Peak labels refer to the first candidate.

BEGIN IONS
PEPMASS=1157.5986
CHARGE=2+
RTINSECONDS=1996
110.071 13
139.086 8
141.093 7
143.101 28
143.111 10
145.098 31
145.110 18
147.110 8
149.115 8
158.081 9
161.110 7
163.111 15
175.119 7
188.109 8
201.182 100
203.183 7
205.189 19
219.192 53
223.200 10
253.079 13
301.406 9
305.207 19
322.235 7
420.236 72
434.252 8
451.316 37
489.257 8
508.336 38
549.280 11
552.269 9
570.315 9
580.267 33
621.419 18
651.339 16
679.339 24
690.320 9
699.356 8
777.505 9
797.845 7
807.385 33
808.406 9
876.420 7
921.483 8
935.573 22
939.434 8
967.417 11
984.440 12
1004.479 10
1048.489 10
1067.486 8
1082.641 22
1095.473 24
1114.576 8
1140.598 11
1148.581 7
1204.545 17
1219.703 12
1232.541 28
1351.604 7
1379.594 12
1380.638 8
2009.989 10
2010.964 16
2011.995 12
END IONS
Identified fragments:
| m/z | ion |
|---|---|
| 110.07 | immonium H |
| 305.21 | intact tag |
| 420.24 | b1 |
| 451.32 | y1 |
| 508.34 | y2 |
| 552.27 | a2 |
| 580.27 | b2 |
| 621.42 | y3 |
| 651.34 | a3 |
| 679.34 | b3 |
| 777.51 | y5 |
| 797.85 | b11 2+ |
| 807.39 | b4 |
| 935.57 | y7 |
| 967.42 | b5 |
| 1067.49 | a6 |
| 1082.64 | y8 |
| 1095.47 | b6 |
| 1148.58 | precursor-H2O 2+ |
| 1204.55 | a7 |
| 1219.70 | y9 |
| 1232.54 | b7 |
| 1351.60 | a8 |
| 1379.59 | b8 |
What it could be: {"(itraq8)-DC(cam)VQC(cam)QHFGTGVLGK(itraq8)": "99%"}
Elemental formula: C85[13C]14H160N28[15N]2O29S2 | Measured neutral mass: 2313.183 Da | Order not shown by the fragments: G9-T10

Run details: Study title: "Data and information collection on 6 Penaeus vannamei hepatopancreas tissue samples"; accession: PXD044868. Sampled organism(s): Penaeus vannamei. Recorded for this sample: material: hepatopancreas; treatment: white spot syndrome virus infection; time: 12 h post infection. The sample was digested using trypsin. Mass spectrometer used: Q Exactive HF.